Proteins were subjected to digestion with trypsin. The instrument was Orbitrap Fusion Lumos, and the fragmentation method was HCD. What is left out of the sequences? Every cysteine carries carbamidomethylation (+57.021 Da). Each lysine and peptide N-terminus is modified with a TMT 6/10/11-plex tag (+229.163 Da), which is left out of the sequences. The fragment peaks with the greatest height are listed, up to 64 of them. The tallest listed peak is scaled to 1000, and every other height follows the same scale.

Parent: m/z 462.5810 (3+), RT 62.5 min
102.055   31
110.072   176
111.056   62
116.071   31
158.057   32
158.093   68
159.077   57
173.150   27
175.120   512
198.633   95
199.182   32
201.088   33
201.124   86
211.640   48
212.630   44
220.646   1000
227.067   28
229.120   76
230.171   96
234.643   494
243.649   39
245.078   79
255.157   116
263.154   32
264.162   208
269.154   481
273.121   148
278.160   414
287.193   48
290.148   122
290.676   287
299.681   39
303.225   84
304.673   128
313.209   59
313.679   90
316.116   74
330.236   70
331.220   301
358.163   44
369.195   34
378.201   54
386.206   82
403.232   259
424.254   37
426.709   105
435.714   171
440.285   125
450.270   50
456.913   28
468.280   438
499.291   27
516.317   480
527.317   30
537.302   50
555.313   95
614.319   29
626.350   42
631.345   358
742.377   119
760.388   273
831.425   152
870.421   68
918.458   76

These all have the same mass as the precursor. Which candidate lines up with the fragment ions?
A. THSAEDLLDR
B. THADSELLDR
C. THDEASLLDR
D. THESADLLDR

A (THSAEDLLDR). The b and y ion matches total 18 for A, 10 for B, 10 for C and 12 for D.

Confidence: 99%
Peak annotations: 175.120 y1, 234.643 b2++, 269.154 b3-H2O++, 516.317 y4, 468.280 b2, 278.160 b3++, 631.345 y5, 331.220 b1, 760.388 y6, 403.232 y3, 110.072 H immonium, 435.714 b6++, 831.425 y7, 273.121 y2-NH3, 304.673 b4-H2O++, 440.285 a2, 290.148 y2, 742.377 y6-H2O, 426.709 b6-H2O++, 230.171 cleaved tag, 555.313 b3, 313.679 b4++, 201.124 DL-CO internal, 303.225 a1, 386.206 y3-NH3, 245.078 ED internal, 918.458 y8, 229.120 DL internal, 316.116 AED internal, 158.093 y1-NH3, 870.421 b6, 159.077 SA internal, 378.201 b5++, 537.302 b3-H2O, 450.270 b2-H2O, 358.163 EDL internal, 626.350 b4, 369.195 b5-H2O++, 201.088 AE internal, 102.055 E immonium, 527.317 a3, 614.319 y5-NH3, 227.067 ED-H2O internal, 499.291 y4-NH3